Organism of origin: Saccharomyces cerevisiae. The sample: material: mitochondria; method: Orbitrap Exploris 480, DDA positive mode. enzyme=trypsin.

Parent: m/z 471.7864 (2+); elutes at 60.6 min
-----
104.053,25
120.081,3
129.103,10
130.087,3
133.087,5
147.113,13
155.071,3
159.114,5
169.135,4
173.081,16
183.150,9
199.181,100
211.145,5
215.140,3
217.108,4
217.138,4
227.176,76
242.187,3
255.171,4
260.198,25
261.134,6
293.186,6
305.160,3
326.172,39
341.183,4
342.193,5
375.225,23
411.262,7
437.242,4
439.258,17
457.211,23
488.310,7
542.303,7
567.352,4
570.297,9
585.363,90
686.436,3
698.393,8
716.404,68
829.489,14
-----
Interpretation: LLMPIDLK - near certain, 99%
Modified residues: none
Precursor error: -4.0 ppm
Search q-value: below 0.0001
Source protein: Presequence protease, mitochondrial (CYM1, P32898)
What each peak is:
-----
104.053,25 <immonium M>
120.081,3 <unknown>
129.103,10 <y1-18>
130.087,3 <y1-17>
133.087,5 <unknown>
147.113,13 <y1>
155.071,3 <unknown>
159.114,5 <unknown>
169.135,4 <unknown>
173.081,16 <unknown>
183.150,9 <internal-PI-28>
199.181,100 <a2>
211.145,5 <internal-PI>
215.140,3 <unknown>
217.108,4 <unknown>
217.138,4 <unknown>
227.176,76 <b2>
242.187,3 <y2-18>
255.171,4 <unknown>
260.198,25 <y2>
261.134,6 <unknown>
293.186,6 <y5^2+>
305.160,3 <unknown>
326.172,39 <internal-PID>
341.183,4 <unknown>
342.193,5 <unknown>
375.225,23 <y3>
411.262,7 <unknown>
437.242,4 <unknown>
439.258,17 <internal-PIDL>
457.211,23 <internal-MPID>
488.310,7 <y4>
542.303,7 <unknown>
567.352,4 <y5-18>
570.297,9 <unknown>
585.363,90 <y5>
686.436,3 <unknown>
698.393,8 <y6-18>
716.404,68 <y6>
829.489,14 <y7>
-----